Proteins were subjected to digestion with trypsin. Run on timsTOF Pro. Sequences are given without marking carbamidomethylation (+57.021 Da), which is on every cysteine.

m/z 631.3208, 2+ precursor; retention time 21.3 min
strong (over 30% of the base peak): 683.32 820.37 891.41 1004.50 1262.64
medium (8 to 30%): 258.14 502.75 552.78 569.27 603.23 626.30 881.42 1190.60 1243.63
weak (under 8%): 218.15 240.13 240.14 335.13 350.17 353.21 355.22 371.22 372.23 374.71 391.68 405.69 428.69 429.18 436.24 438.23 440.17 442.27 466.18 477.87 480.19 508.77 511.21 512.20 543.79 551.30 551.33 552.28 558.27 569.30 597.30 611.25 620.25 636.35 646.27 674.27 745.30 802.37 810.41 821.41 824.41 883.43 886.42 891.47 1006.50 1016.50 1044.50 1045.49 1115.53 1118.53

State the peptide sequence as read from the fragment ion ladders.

With a charge of 2+, the precursor at m/z 631.3208 amounts to 1260.627 Da as a neutral molecule.

y ladder, read from the C-terminal end, beginning with water plus a proton (19.018):
y2 218.15: +199.13 = tentatively A + K, order unknown
y4 438.23: +220.08 = tentatively G + Y, order unknown
y5 569.27: +131.04 = M
y6 626.30: +57.03 = G
y7 683.32: +57.02 = G
y8 820.37: +137.05 = H
y9 891.41: +71.04 = A
y10 1004.50: +113.09 = L/I
y12 1190.60: +186.10 = tentatively S + V, order unknown
Remainder from the last y ion to MH+: 71.03 = A

b-ion ladder, read starting at the N-terminus, from a single proton (1.007):
b(n) 258.14: +257.13 = tentatively A + W, or E + K, or R + T, order unknown
b(n) 371.22: +113.08 = L/I
b(n) 442.27: +71.05 = A
b(n) 636.35: +194.08 = tentatively G + H, order unknown
b(n) 824.41: +188.06 = tentatively G + M, or S + T, order unknown
b(n) 881.42: +57.01 = G
b(n) 1115.53: +234.11 = tentatively A + Y, or F + S, or H + P, order unknown
From the last b ion to the whole peptide (MH+, less water): 128.09 = K

Joining the ladders at b 881.42 and y 218.15: 163.07 = Y
Joining the ladders at b 1115.53 and y 218.15: 71.04 = A

Sequence with mass gaps: A{186.10}LAHGGMGYAK. Any L could be I.

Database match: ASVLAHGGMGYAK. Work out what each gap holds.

186.10 = SV (calculated 186.100)
The whole peptide comes to 1260.628 Da, against 1260.627 measured.

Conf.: near certain, 99%
Matched peaks: 820.37 y8; 683.32 y7; 891.41 y9; 1004.50 y10; 502.75 y10++; 258.14 b3; 1190.60 y12; 626.30 y6; 881.42 b10; 552.78 y11++ M+1; 569.27 y5; 552.28 y11++; 824.41 b9; 1016.50 a11; 1115.53 b12; 438.23 y4; 371.22 b4; 240.13 b3-H2O; 218.15 y2; 1044.50 b11; 442.27 b5; 636.35 b7; 558.27 b12++; 353.21 b4-H2O